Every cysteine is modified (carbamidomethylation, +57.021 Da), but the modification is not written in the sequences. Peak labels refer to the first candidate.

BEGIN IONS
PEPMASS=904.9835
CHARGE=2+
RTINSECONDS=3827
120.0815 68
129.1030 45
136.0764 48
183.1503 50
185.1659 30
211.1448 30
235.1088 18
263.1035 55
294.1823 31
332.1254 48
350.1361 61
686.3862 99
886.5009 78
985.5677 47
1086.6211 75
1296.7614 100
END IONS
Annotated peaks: y6 at 686.3862, y8 +TV at 886.5009, y9 +V at 985.5677, y10 +T at 1086.6211, y12 +PI at 1296.7614, b2 +FD at 263.1035, b3 +S at 350.1361, b3-H2O at 332.1254, a2 at 235.1088, int PI-CO at 183.1503, int PI at 211.1448, imm F at 120.0815, imm Y at 136.0764
Candidate sequences:
#1 FDSYPITVTVPEVVSR: 0.90
PTMs: none | Calculated monoisotopic mass: 1807.9356 Da | Mass error: +9.3 ppm | Backbone bonds with an ion: 7 of 15 | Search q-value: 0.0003 | Source protein: Clusterin (CLU, Q29482) | Position in protein: 410-425 | Protein's organism: Equus caballus | Cleavage: one end was not made by the enzyme

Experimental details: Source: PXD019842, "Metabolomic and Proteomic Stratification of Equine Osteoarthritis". This sample is of Equus caballus origin. The sample: material: synovial fluid; extract: ProteoMiner depleted. Protease: trypsin. The instrument was Q Exactive.